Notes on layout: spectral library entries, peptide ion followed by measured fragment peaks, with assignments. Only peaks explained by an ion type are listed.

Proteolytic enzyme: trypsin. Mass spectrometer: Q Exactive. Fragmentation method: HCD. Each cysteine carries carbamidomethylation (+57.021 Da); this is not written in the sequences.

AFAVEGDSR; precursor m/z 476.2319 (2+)
72.082/8 imm V
120.081/65 imm F
143.118/20 internal AV-CO
158.093/1 y1-NH3
171.113/11 internal AV
175.119/4 y1
191.118/100 a2
201.123/2 internal VE-CO
219.113/80 b2
229.118/1 internal VE
245.126/4 y2-NH3
262.151/61 y2
290.150/41 b3
300.154/1 internal AVE
318.183/1 internal FAV
361.224/5 a4
377.179/3 y3
389.219/1 b4
417.170/1 y4-NH3
434.199/26 y4
545.232/4 y5-H2O
546.218/1 y5-NH3
563.242/60 y5
662.311/41 y6
715.344/1 y7-H2O
716.321/3 y7-NH3
733.348/80 y7
Reliability: 99%

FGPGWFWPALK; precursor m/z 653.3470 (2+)
120.081/88 imm F
129.103/23 y1-H2O
147.113/37 y1
159.092/32 imm W
260.197/18 y2
341.161/17 b4-H2O
428.287/94 y4
551.298/100 y9++
579.814/22 y10++
614.366/36 y5
761.434/59 y6
947.514/27 y7
1004.536/42 y8
Reliability: 99%

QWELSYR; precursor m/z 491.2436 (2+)
84.045/6 imm E-H2O
86.097/17 imm L/I
101.071/7 a1
102.056/16 imm E
175.119/18 y1
287.150/9 a2
297.135/10 b2-H2O
298.118/22 b2-NH3
338.182/9 y2
425.214/39 y3
427.161/9 b3-NH3
482.238/100 precursor-H2O++
538.299/34 y4
649.329/8 y5-H2O
667.341/42 y5
853.416/6 y6
Reliability: 99%

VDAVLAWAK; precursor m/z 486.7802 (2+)
72.082/100 imm V
84.082/5 imm K-NH3
86.097/55 imm L/I
129.103/8 y1-H2O
143.118/13 internal AV-CO
147.113/9 y1
157.134/8 internal LA-CO
159.092/8 imm W
171.113/6 internal AV
185.129/7 internal LA
187.108/26 a2
201.124/5 y2-NH3
215.103/45 b2
218.150/10 y2
286.140/30 b3
355.235/8 internal AVLA
371.207/4 internal LAW
399.222/4 internal DAVL
404.230/13 y3
442.244/6 internal LAWA
475.266/16 y4
588.351/35 y5
687.418/13 y6
758.458/27 y7
873.482/21 y8
Reliability: 99%